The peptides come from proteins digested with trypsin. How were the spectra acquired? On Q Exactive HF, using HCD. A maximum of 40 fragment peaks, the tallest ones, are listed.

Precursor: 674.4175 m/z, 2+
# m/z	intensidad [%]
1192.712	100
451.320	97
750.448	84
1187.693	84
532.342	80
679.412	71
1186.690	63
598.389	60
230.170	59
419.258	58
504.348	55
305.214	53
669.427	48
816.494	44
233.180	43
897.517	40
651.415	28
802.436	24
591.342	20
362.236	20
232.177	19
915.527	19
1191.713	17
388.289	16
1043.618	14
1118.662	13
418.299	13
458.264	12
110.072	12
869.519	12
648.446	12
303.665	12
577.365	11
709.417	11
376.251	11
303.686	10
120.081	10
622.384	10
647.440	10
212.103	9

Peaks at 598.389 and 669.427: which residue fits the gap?
The spacing comes out at 71.038. That corresponds to alanine (A), residue mass 71.037.

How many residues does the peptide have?
Its length is 7 residues.

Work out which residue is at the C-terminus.
K = lysine.

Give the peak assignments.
{"y1": 451.32, "b5": 750.45, "b3": 532.34, "b4": 679.41, "y2": 598.39, "b2": 419.26, "a3": 504.35, "cleaved tag": 305.21, "y3": 669.43, "y4": 816.49, "b6": 897.52, "y3-18": 651.42, "b1": 362.24, "a6": 869.52, "Imm-F": 120.08}

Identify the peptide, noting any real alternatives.
1) [TMTpro]-GGIFAFK[TMTpro] [high]

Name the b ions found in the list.
b1, b2, b3, b4, b5 and b6.

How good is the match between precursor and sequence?
By calculation the m/z is 674.4177, which means an error of -0.2 ppm.

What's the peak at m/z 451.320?
The peak at m/z 451.320 is the ion y1, which here means the last residue (K), charge 1+.

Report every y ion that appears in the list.
y1, y2, y3 and y4.